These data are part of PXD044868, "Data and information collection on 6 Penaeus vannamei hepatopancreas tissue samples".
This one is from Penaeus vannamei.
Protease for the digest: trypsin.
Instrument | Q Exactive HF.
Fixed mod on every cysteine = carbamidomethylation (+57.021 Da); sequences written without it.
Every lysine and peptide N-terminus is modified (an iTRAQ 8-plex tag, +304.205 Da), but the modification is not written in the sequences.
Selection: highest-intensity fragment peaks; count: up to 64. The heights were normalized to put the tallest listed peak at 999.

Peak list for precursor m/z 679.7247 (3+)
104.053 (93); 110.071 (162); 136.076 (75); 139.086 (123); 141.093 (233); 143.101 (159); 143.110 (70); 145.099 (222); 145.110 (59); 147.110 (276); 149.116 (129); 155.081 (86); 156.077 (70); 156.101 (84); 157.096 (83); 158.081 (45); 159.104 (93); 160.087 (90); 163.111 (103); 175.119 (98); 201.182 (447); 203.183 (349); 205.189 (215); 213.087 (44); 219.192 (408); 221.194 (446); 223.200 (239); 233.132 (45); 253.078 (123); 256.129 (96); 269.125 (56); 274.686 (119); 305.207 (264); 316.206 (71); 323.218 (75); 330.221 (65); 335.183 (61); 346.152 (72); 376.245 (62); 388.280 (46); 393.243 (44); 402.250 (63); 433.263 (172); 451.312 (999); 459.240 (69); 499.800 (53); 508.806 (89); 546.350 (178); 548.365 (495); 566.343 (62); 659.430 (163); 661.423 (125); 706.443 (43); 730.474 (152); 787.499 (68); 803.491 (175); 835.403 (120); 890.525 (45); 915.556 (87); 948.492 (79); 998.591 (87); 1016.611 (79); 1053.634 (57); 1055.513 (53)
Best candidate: QILAGQTMSPGTPK [confident]
Molecular formula: C75[13C]14H153N23[15N]2O26S
Monoisotopic mass: 2036.1550 Da
Intensity explained: 35%
Protein match: VCBS repeat-containing protein (C7M84_000902, A0A423TV81)
Residues: 292-305
Organism: Penaeus vannamei
Stretches of unproven order: G11-T12
Peak assignments:
  104.053 Imm-M
  256.129 int. PGT
  274.686 y_2++
  316.206 y_3-H2O++
  393.243 y_5-H2O++
  402.250 y_5++
  433.263 b_1
  451.312 y_1
  546.350 b_2
  548.365 y_2
  659.430 b_3
  706.443 y_4
  730.474 b_4
  787.499 b_5
  803.491 y_5
  890.525 y_6
  915.556 b_6
  998.591 b_7-H2O
  1016.611 b_7